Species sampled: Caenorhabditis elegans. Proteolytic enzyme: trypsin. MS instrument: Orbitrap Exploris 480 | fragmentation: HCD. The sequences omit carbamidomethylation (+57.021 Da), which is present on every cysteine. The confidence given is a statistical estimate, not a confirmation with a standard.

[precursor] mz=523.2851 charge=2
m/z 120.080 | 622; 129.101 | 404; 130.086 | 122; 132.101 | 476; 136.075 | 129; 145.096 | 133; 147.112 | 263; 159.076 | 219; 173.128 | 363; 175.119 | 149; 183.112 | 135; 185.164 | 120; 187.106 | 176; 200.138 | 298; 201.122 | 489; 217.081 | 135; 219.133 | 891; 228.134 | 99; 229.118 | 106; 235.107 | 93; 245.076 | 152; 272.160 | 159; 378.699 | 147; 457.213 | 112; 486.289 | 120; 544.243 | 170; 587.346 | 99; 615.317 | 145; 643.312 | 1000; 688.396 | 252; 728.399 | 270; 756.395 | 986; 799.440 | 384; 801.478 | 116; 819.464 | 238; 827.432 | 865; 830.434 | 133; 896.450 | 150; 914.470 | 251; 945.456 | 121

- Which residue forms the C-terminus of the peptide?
  Leucine or isoleucine, symbol L/I.

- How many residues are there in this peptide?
  10 residues.

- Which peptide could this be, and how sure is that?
  NRADSVLASI (99%)

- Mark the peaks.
  y1+ +I (132.101), y2+ +S (219.133), b4+ (457.213), b5+ +S (544.243), b6+ +V (643.312), b7+ +L (756.395), b7++ (378.699), b8+ +A (827.432), b9+ +S (914.470), y2-H2O+ (201.122), y3-H2O+ (272.160), b9-H2O+ (896.450), a6+ (615.317), a7+ (728.399), a8+ (799.440), AS internal (159.076), SV internal (187.106)

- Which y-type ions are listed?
  y1 and y2.